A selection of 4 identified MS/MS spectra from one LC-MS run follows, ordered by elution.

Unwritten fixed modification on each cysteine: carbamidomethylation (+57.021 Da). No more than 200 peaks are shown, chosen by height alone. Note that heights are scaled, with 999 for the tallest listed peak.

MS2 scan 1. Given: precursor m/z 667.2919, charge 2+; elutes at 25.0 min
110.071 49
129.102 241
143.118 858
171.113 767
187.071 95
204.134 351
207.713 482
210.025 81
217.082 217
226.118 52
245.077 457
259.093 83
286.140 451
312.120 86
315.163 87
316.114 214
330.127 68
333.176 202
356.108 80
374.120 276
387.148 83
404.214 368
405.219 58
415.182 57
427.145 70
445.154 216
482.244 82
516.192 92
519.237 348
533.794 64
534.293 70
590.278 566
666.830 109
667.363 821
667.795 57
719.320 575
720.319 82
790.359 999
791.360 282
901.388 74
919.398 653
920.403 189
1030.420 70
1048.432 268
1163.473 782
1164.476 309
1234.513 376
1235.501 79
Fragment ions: 129.102 -> y1-H2O, 143.118 -> a2, 171.113 -> b2, 187.071 -> int AD, 204.134 -> y2, 217.082 -> int DE-CO, 245.077 -> int DE, 259.093 -> int EE, 286.140 -> b3, 312.120 -> int EEA-H2O, 315.163 -> y3-H2O, 316.114 -> int ADE, 330.127 -> int EEA, 333.176 -> y3, 356.108 -> int DEE-H2O, 374.120 -> int DEE, 387.148 -> int AEAD, 404.214 -> y4, 405.219 -> y4 isotope, 415.182 -> b4, 445.154 -> int ADEE, 519.237 -> y5, 590.278 -> y6, 719.320 -> y7, 720.319 -> y7 isotope, 790.359 -> y8, 791.360 -> y8 isotope, 901.388 -> y9-H2O, 919.398 -> y9, 920.403 -> y9 isotope, 1163.473 -> y11, 1164.476 -> y11 isotope, 1234.513 -> y12
Best candidate: VADEEAEADAEGK
Assignment confidence: high, 99%
Other contenders: none close
Share of listed intensity explained: 81%; Cleavages seen: 11 of 12

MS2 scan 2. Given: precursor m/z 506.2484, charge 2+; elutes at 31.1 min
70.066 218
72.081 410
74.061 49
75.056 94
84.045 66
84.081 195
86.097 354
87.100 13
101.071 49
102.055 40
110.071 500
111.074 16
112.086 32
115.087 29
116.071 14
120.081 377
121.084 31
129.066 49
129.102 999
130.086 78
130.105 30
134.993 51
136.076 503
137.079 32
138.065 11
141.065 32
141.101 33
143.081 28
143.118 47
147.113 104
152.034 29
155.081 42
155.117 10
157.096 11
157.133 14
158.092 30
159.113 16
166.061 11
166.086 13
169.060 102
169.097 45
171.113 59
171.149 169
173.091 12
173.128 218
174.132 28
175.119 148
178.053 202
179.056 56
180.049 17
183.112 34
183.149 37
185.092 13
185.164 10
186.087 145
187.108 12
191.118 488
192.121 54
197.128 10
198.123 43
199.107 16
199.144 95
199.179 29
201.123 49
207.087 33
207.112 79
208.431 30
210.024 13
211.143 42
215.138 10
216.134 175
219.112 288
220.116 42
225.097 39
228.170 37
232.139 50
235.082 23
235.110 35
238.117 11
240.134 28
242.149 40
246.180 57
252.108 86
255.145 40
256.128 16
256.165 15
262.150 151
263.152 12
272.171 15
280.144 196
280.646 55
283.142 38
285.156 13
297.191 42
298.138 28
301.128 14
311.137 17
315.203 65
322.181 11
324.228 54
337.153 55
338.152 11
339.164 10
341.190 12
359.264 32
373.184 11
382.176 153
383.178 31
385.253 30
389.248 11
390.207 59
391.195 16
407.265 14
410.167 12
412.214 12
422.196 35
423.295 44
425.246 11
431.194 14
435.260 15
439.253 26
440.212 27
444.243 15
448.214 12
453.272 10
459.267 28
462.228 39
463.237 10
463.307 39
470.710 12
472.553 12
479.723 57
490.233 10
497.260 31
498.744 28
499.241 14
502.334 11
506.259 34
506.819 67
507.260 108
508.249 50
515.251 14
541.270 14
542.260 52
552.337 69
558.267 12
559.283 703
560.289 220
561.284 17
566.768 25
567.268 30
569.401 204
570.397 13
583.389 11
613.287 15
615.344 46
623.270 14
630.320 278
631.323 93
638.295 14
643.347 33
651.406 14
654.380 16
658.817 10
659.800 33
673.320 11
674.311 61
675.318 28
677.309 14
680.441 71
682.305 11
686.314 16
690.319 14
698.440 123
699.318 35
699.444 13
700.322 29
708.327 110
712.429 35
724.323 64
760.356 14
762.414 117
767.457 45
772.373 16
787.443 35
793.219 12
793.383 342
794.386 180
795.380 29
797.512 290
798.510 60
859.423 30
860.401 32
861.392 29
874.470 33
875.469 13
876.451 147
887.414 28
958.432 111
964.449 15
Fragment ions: 70.066 -> Imm-P, 84.045 -> Imm-E-H2O, 102.055 -> Imm-E, 112.086 -> Imm-R-NH3, 120.081 -> Imm-F, 121.084 -> Imm-F isotope, 136.076 -> Imm-Y, 137.079 -> Imm-Y isotope, 158.092 -> y1-NH3, 175.119 -> y1, 191.118 -> a2, 192.121 -> a2 isotope, 219.112 -> b2, 220.116 -> b2 isotope, 240.134 -> int APA, 262.150 -> y2, 263.152 -> y2 isotope, 280.144 -> y5++, 280.646 -> y5++ isotope, 298.138 -> int PAE, 373.184 -> y3-H2O, 382.176 -> b3, 383.178 -> b3 isotope, 391.195 -> y3, 462.228 -> y4, 541.270 -> y5-H2O, 542.260 -> y5-NH3, 559.283 -> y5, 560.289 -> y5 isotope, 613.287 -> y6-NH3, 630.320 -> y6, 631.323 -> y6 isotope, 793.383 -> y7, 794.386 -> y7 isotope
Best candidate: AFYAPAESR
Assignment confidence: high, 99%
Other contenders: none close
Share of listed intensity explained: 35%; Cleavages seen: 7 of 8

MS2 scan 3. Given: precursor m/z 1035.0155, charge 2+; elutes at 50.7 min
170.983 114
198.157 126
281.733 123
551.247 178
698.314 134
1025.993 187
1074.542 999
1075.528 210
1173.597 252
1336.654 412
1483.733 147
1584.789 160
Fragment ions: 1025.993 -> p-H2O++, 1074.542 -> y10, 1173.597 -> y11, 1336.654 -> y12, 1483.733 -> y13, 1584.789 -> y14
Best candidate: QLQDTFYVGEEDSGLVLR
Assignment confidence: fairly high, 90%
Other contenders: none close
Share of listed intensity explained: 71%; Cleavages seen: 5 of 17

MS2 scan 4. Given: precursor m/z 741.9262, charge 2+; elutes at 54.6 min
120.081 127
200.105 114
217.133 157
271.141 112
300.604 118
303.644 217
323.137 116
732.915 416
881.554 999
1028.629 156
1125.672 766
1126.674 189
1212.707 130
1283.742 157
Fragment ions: 120.081 -> Imm-F, 200.105 -> b2, 271.141 -> b3, 732.915 -> p-H2O++, 881.554 -> y9, 1028.629 -> y10, 1125.672 -> y11, 1126.674 -> y11 isotope, 1212.707 -> y12, 1283.742 -> y13
Best candidate: QAASPFPLLAAIGAR
Assignment confidence: fairly high, 90%
Other contenders: none close
Share of listed intensity explained: 84%; Cleavages seen: 5 of 14

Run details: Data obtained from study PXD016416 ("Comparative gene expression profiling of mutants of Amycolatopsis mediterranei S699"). The sample analysed here came from Amycolatopsis mediterranei S699. Sample conditions: material: cells. The proteins were cleaved with trypsin. For these measurements the instrument was Q Exactive.